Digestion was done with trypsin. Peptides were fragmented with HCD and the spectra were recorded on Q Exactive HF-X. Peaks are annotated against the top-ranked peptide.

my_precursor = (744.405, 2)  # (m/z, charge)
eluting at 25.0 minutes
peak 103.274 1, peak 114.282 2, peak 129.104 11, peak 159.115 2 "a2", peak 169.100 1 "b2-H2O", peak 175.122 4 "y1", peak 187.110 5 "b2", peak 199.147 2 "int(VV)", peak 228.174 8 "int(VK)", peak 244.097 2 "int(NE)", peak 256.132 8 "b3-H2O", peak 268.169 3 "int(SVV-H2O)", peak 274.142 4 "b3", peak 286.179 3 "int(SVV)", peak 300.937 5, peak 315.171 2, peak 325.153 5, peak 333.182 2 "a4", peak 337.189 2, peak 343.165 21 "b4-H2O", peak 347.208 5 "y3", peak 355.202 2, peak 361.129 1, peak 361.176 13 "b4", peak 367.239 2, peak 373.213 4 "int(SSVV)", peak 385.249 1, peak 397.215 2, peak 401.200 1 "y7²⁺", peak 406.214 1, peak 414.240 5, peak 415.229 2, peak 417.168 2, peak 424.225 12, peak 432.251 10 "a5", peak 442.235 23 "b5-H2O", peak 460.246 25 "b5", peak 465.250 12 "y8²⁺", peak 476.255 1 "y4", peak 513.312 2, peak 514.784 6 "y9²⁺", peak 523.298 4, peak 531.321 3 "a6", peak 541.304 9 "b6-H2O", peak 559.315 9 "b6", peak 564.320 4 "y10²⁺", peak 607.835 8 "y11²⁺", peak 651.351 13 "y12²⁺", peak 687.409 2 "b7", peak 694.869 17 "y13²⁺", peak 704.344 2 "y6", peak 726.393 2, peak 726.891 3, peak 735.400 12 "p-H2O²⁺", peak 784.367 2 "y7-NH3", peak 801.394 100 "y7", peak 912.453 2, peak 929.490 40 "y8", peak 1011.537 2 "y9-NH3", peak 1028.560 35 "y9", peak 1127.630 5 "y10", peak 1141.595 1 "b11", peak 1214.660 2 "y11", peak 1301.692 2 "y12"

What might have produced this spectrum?
VSSSVVKPNNEATR 99%

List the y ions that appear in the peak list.
y1, y3, y4, y6, y7, y8, y9, y10, y11, y12 and y13.

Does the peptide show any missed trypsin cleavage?
Missed cleavages: none.